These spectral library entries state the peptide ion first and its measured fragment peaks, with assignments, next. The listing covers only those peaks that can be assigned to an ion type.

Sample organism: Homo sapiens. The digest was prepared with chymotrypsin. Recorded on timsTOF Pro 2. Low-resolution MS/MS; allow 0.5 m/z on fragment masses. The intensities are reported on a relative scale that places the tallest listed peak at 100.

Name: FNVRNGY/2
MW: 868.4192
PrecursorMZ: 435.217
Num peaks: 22
239.14 6 y2
262.15 8 b2
336.15 3 y3-NH3
353.23 5 y3
492.25 11 y4-NH3
500.29 7 b4-NH3
509.27 37 y4
510.27 12 y4 iso1
517.31 5 b4
591.31 9 y5-NH3
608.34 82 y5
609.34 19 y5 iso1
614.33 7 b5-NH3
631.35 8 b5
632.32 3 b5 iso1
660.38 5 a6
671.34 13 b6-NH3
688.32 14 b6
705.35 30 y6-NH3
706.35 9 y6-NH3 iso1
722.37 100 y6
723.37 37 y6 iso1
Assignment confidence: near certain, 99%

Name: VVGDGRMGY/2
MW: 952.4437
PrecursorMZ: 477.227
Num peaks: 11
370.17 6 y3
371.25 2 b4
428.24 3 b5
526.31 3 y4
583.29 19 y5
584.29 3 b6
737.32 2 y7-H2O
755.32 100 y7
772.31 2 b8
854.39 18 y8
855.39 12 y8 iso1
Assignment confidence: near certain, 99%

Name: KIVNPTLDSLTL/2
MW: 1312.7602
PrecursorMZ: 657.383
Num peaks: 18
233.18 39 y2
346.26 22 y3
438.30 30 b4-NH3
455.32 28 b4
530.31 46 y5-H2O
541.34 50 b10²⁺
591.86 78 b11²⁺
648.40 33 prec-H2O²⁺
766.49 79 b7
859.48 51 y8
860.49 21 y8 iso1
881.51 58 b8
950.52 48 b9-H2O
968.54 64 b9
1053.61 21 a10
1063.60 16 b10-H2O
1081.61 100 b10
1082.61 47 b10 iso1
Assignment confidence: near certain, 99%